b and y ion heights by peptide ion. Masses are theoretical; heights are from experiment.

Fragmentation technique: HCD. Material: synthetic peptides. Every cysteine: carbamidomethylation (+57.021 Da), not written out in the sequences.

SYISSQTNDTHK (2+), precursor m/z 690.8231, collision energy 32
147.113 4 y1
251.103 78 b2
284.172 11 y2
364.187 15 b3
385.219 12 y3
422.201 2 y7²⁺
451.219 5 b4
465.717 6 y8²⁺
500.246 6 y4
509.233 17 y9²⁺
565.775 15 y10²⁺
614.289 10 y5
647.307 2 y11²⁺
715.337 24 y6
843.396 10 y7
930.428 37 y8
1017.460 100 y9
1130.544 27 y10
1234.533 1 b11

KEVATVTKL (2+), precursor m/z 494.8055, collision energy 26
132.102 15 y1
258.145 15 b2
260.197 51 y2
357.213 24 b3
361.245 34 y3
365.211 2 b7²⁺
428.250 17 b4
429.258 20 b8²⁺
460.313 12 y4
529.298 17 b5
561.361 22 y5
628.366 54 b6
632.398 37 y6
729.414 100 b7
731.466 71 y7
857.509 17 b8
860.509 83 y8

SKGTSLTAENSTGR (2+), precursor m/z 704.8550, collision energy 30
175.119 2 y1
216.134 40 b2
232.140 3 y2
273.156 6 b3
333.188 2 y3
374.203 9 b4
420.220 5 y4
461.235 6 b5
534.263 13 y5
574.320 13 b6
661.339 19 y13²⁺
663.306 16 y6
675.367 7 b7
734.343 37 y7
746.404 3 b8
835.390 69 y8
875.447 4 b9
948.474 29 y9
989.490 2 b10
1035.506 42 y10
1136.554 20 y11
1193.576 100 y12

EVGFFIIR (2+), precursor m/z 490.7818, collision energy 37
175.119 53 y1
229.118 7 b2
274.681 1 y4²⁺
286.140 2 b3
288.203 34 y2
401.287 46 y3
548.355 100 y4
695.424 13 y5
752.445 90 y6
851.514 3 y7

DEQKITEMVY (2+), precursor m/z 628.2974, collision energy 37
182.081 100 y1
245.077 27 b2
281.150 23 y2
373.135 24 b3
501.230 16 b4
614.314 28 b5
715.362 14 b6
844.405 40 b7
975.445 15 b8

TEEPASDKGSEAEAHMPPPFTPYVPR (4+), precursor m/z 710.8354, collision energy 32
175.119 7 y1
231.098 47 b2
272.172 11 y2
316.182 51 y5²⁺
360.140 16 b3
366.706 10 y6²⁺
371.240 14 y3
440.240 5 y7²⁺
488.766 3 y8²⁺
513.890 5 b15³⁺
534.303 27 y4
537.293 15 y9²⁺
557.570 12 b16³⁺
585.819 22 y10²⁺
589.921 10 b17³⁺
631.356 100 y5
732.404 16 y6
770.332 11 b15²⁺
827.734 1 y23³⁺
835.852 19 b16²⁺
855.427 1 y15²⁺
879.472 6 y7
884.378 11 b17²⁺
932.905 2 b18²⁺
976.525 7 y8
1054.965 1 b20²⁺
1073.578 4 y9
1170.631 12 y10
1301.671 2 y11
1402.597 2 b14
1670.696 8 b16

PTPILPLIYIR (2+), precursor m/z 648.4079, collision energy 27
175.119 1 y1
199.108 22 b2
387.747 3 y6²⁺
409.245 7 b4
444.289 9 y7²⁺
451.266 2 y3
522.329 9 b5
549.358 100 y9²⁺
564.350 2 y4
599.882 9 y10²⁺
677.434 2 y5
774.487 82 y6
887.571 28 y7
1000.655 5 y8
1097.708 40 y9
1198.756 1 y10

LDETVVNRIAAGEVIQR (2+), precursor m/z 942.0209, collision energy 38
175.119 51 y1
229.118 28 b2
303.178 7 y2
358.161 12 b3
416.262 6 y3
459.209 17 b4
515.330 24 y4
556.830 7 y10²⁺
558.277 7 b5
613.852 2 y11²⁺
657.345 2 b6
663.386 2 y12²⁺
684.859 2 b13²⁺
701.394 13 y6
712.920 2 y13²⁺
763.444 34 y14²⁺
772.431 15 y7
827.965 100 y15²⁺
843.468 36 y8
885.479 4 y16²⁺
927.489 7 b8
956.552 31 y9
1040.573 2 b9
1111.611 7 b10
1182.648 2 b11
1239.669 8 b12
1368.712 24 b13
1467.780 11 b14
1580.864 5 b15
1708.923 2 b16

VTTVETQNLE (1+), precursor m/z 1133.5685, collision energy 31
201.123 100 b2
261.145 27 y2
302.171 83 b3
375.187 60 y3
401.239 80 b4
503.246 30 y4
530.282 90 b5
604.294 40 y5
631.330 33 b6
759.388 60 b7
873.431 73 b8
986.515 80 b9

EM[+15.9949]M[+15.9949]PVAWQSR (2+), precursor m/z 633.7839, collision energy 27
175.119 3 y1
262.151 10 y2
277.085 14 b2
390.210 17 y3
422.227 11 y7²⁺
424.121 7 b3
495.745 18 y8²⁺
569.263 3 y9²⁺
576.289 35 y4
647.326 55 y5
746.394 8 y6
843.447 100 y7
990.483 17 y8